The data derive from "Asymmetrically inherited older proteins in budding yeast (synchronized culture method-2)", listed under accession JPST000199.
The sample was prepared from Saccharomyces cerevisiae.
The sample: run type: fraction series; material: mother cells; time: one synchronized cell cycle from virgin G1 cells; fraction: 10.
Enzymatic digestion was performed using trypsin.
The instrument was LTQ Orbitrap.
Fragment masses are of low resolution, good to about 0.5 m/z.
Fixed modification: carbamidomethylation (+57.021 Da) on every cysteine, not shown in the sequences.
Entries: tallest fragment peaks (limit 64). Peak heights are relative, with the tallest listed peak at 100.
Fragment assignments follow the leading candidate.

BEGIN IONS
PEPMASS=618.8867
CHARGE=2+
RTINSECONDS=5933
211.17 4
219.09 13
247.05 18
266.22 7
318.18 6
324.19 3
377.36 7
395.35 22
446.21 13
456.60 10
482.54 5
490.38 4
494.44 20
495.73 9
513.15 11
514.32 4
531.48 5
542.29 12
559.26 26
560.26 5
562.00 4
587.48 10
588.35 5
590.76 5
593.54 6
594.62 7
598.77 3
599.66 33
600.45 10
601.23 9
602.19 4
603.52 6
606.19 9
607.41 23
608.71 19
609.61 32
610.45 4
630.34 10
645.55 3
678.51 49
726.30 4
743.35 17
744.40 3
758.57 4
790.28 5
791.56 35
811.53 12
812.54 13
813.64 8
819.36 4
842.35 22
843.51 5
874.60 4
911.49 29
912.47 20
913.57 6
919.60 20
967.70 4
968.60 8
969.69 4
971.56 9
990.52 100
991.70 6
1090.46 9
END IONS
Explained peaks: y2 +LK(+6.02) = 266.22 | y3 +E = 395.35 | y4 +V = 494.44 | y5 +I = 607.41 | y6 +A = 678.51 | y7 +I = 791.56 | y8 +Q = 919.60 | y9 +A = 990.52 | y9^2+ = 495.73 | b2 +FV = 247.05 | b3 +A = 318.18 | b4 +Q = 446.21 | b5 +I = 559.26 | b6 +A = 630.34 | b7 +I = 743.35 | b8 +V = 842.35 | b9 +E = 971.56 | y3-H2O = 377.36 | b5-NH3 = 542.29 | b7-NH3 = 726.30 | a2 = 219.09 | prec-H2O^2+ = 609.61 | b5 13C = 560.26 | b7 13C = 744.40 | b8 13C = 843.51 | y9 13C = 991.70
Putative peptide: FVAQIAIVELK(+6.02)
Confidence in the match: 99%
Elemental formula: C53[13C]6H99N13O15
Error: +0.3 ppm
Cleavages seen: 8 of 10
Taxon: Saccharomyces cerevisiae
Measured neutral mass: 1235.759 Da
Residues the ladder does not order: F1-V2, L10-K11